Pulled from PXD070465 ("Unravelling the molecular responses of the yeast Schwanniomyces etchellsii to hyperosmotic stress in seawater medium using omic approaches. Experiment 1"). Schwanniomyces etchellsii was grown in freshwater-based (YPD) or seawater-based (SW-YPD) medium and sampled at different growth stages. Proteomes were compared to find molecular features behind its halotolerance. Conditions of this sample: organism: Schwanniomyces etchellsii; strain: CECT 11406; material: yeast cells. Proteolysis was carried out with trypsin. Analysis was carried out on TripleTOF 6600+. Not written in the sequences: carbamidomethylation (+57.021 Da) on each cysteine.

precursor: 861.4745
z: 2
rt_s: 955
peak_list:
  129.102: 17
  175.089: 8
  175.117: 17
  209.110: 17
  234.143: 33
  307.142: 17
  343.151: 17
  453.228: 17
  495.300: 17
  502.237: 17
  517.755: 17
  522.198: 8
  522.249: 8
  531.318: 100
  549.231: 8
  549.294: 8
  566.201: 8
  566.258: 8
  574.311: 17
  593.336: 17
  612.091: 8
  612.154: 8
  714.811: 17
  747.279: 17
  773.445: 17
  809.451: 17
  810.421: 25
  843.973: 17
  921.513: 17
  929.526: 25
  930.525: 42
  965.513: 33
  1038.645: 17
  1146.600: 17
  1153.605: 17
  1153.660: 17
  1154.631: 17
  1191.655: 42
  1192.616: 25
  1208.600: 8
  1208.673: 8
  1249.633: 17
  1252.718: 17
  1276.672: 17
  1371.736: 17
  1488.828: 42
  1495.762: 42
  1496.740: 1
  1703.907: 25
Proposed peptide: IINEVSHGVLEPTVSK 90%
Modified residues: none | Molecular formula: C76H128N20O25 | Theoretical neutral mass: 1720.9359 Da | Bonds covered: 6 of 15 | Measured neutral mass: 1720.934 Da | Residues whose order the peaks leave open: N3-V5, S6-H7, G8-V9, L10-E11, P12-V14, S15-K16
Marked peaks: y1-H2O (129.10) | y2 (234.14) | b4-NH3 (453.23) | y5 (531.32) | y7 (773.45) | y9 (929.53) | y11 (1153.61) | b11 (1191.66) | b13-H2O (1371.74) | b14 (1488.83) | y14 (1495.76)